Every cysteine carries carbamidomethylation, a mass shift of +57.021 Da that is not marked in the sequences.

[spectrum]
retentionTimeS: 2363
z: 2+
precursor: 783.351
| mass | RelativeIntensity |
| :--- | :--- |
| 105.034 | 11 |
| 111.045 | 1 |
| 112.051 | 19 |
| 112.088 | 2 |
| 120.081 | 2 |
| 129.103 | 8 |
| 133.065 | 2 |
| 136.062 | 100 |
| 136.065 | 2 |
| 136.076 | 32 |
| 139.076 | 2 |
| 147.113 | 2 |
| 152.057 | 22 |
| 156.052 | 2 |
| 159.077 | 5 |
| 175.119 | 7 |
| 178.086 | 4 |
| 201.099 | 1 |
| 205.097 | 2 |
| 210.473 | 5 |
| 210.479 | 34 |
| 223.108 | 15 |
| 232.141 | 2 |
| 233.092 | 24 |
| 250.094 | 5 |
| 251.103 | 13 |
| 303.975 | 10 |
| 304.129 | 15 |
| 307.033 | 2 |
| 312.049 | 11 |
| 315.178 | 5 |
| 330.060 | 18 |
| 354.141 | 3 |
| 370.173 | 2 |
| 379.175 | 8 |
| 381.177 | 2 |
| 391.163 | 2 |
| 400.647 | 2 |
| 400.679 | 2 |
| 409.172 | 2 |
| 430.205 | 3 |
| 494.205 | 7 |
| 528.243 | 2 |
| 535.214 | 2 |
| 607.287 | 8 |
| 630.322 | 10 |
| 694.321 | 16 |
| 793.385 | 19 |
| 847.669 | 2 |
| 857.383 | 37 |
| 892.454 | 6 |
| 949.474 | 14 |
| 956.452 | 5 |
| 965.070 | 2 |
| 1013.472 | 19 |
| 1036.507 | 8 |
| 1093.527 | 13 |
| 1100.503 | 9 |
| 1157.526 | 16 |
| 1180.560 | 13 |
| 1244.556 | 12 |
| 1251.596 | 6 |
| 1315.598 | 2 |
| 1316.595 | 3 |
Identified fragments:
| m/z | ion |
|---|---|
| 175.119 | y1 +R |
| 232.141 | y2 +G |
| 379.175 | y3 +M[Oxidation] |
| 494.205 | y4 +D |
| 607.287 | y5 +L |
| 694.321 | y6 +S |
| 857.383 | y7 +Y |
| 956.452 | y8 +V |
| 1013.472 | y9 +G |
| 1100.503 | y10 +S |
| 1157.526 | y11 +G |
| 1244.556 | y12 +S |
| 1315.598 | y13 +A |
| 251.103 | b2 +YS |
| 409.172 | b4 +AS |
| 315.178 | y3-CH4SO |
| 430.205 | y4-CH4SO |
| 630.322 | y6-CH4SO |
| 793.385 | y7-CH4SO |
| 892.454 | y8-CH4SO |
| 949.474 | y9-CH4SO |
| 1036.507 | y10-CH4SO |
| 1093.527 | y11-CH4SO |
| 1180.560 | y12-CH4SO |
| 1251.596 | y13-CH4SO |
| 233.092 | b2-H2O |
| 304.129 | b3-H2O |
| 391.163 | b4-H2O |
| 535.214 | b6-H2O |
| 223.108 | a2 |
| 381.177 | a4 |
| 112.088 | R-NH3 immonium |
| 136.076 | Y immonium |
| 1316.595 | y13 13C |
Plausible peptides:
#1 YSASGSGVYSLDM[Oxidation]GR (prob. 99%)
Modifications: oxidation on M13; Calculated monoisotopic mass: 1564.6828 Da; Intensity explained: 56%; Backbone bonds with an ion: 13 of 14; Species: Mus musculus; Observed mass: 1564.687 Da

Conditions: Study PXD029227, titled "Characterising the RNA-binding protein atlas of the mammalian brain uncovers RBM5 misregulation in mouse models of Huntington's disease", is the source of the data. Species of origin: Mus musculus. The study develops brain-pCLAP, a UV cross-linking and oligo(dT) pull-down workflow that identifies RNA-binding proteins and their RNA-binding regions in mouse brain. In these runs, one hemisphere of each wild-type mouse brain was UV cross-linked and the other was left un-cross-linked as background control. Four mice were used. Conditions of this sample: material: brain hemisphere dissociated cells; genotype: wild type (R6/2 littermate); treatment: UV cross-linked (254 nm); extract: oligo(dT) pull-down of RNA-bound peptides; method: Q Exactive HF, C18 nanoLC, DDA. The digesting enzyme was trypsin. MS/MS fragmentation: HCD.